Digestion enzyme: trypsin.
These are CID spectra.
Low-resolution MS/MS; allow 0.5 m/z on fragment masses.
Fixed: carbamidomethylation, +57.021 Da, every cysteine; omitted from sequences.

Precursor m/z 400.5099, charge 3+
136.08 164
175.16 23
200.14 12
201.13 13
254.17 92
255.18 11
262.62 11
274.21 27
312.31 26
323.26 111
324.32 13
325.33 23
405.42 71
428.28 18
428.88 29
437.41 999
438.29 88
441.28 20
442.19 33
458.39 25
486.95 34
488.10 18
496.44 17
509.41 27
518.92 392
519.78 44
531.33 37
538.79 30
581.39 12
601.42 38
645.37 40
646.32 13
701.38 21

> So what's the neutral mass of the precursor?
That works out to 1198.508 Da: (m/z − 1.00728) × 3.

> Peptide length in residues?
A total of 9 residues.

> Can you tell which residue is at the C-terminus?
R, arginine.

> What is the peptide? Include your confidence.
YYDLGM(+15.99)EHR [confident, 99%]

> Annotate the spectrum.
136.08: Imm-Y
175.16: y1
312.31: y2
323.26: y5++
437.41: y7++
441.28: y3
442.19: b3
518.92: y8++
645.37: y5
646.32: y5 isotope

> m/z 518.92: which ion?
The ion observed at m/z 518.92 is y8++. It represents the last 8 residues (YDLGMEHR), charge 2+.

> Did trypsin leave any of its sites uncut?
None present.

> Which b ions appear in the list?
b3.